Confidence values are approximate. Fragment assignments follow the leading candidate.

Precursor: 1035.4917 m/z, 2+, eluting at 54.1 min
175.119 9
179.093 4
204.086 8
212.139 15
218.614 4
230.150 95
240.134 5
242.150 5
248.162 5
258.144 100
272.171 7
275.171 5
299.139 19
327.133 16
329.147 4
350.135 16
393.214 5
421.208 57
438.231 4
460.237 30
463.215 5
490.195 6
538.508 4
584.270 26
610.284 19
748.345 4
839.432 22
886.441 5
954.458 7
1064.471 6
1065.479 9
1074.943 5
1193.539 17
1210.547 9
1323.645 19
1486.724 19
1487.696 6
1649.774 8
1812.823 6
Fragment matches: 275.171 y2, 438.231 y3, 610.284 y5, 839.432 y7, 954.458 y8, 1210.547 y10, 1323.645 y11, 1486.724 y12, 1649.774 y13, 1812.823 y14, 258.144 b2, 421.208 b3, 584.270 b4, 1065.479 y9-NH3, 1193.539 y10-NH3, 240.134 b2-H2O, 230.150 a2, 393.214 a3, 242.150 int(IQ), 299.139 int(YY-CO), 327.133 int(YY), 490.195 int(YYY)
Top hit: (cam)-SLYYYIQQDTKGDYQK
How sure: 75%

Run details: Sample origin: Homo sapiens. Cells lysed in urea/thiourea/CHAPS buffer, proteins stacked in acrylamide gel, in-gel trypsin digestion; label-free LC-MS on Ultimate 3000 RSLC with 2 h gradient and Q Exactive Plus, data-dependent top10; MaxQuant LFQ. The sample: strain: HBLAK; material: cultured cells; genotype: empty vector control; health: benign urothelial; medium: CnT-Prime epithelial culture medium. Proteins were subjected to digestion with trypsin. Frag. method: HCD.